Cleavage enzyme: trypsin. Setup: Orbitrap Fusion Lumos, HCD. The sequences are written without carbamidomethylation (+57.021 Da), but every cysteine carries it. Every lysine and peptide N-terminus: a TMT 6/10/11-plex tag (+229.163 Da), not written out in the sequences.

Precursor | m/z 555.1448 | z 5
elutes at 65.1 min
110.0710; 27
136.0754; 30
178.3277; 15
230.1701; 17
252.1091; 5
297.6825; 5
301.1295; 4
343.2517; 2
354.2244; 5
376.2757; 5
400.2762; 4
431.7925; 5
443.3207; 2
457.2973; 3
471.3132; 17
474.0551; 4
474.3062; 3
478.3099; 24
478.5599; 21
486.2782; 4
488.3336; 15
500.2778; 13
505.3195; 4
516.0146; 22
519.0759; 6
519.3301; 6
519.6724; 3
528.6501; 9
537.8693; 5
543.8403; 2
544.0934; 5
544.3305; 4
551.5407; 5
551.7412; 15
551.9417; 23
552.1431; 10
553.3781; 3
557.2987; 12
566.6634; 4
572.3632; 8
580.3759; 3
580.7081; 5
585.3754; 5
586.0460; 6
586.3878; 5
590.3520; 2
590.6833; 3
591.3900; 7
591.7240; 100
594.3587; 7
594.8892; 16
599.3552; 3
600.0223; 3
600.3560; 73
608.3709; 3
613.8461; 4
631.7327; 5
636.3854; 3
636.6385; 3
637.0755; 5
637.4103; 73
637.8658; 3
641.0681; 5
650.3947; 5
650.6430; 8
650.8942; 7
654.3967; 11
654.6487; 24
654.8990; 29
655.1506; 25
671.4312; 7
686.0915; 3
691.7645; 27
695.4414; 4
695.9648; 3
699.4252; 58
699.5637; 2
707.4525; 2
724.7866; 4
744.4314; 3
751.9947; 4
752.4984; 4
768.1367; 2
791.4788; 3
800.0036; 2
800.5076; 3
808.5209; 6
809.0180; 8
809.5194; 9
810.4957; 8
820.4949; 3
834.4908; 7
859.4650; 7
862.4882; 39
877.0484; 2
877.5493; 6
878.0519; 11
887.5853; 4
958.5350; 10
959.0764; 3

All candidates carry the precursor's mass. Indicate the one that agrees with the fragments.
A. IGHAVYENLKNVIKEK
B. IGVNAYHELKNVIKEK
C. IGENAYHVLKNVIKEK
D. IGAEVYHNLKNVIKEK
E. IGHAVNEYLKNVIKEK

Answer: D (IGAEVYHNLKNVIKEK).

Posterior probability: 99%
Assignments:
y1: 376.28
y2: 505.32
y3²⁺: 431.79
y4²⁺: 488.33
y5²⁺: 537.87
y6²⁺: 594.89
y7³⁺: 516.01
y9³⁺: 591.72
y10³⁺: 637.41
y11³⁺: 691.76
y12³⁺: 724.79
y14³⁺: 791.48
y15³⁺: 810.50
b1: 343.25
b2: 400.28
b3: 471.31
b4: 600.36
b5: 699.43
b6: 862.49
b7²⁺: 500.28
b8²⁺: 557.30
b9²⁺: 613.85
b10³⁺: 528.65
b11³⁺: 566.66
a3: 443.32
a4: 572.36
a5: 671.43
a6: 834.49
parent-H2O⁵⁺: 551.54
parent-NH3⁵⁺: 551.74
int HN: 252.11
int YH: 301.13
imm H: 110.07
imm Y: 136.08
intact tag: 230.17
parent-NH3⁵⁺ iso1: 551.94
parent-NH3⁵⁺ iso2: 552.14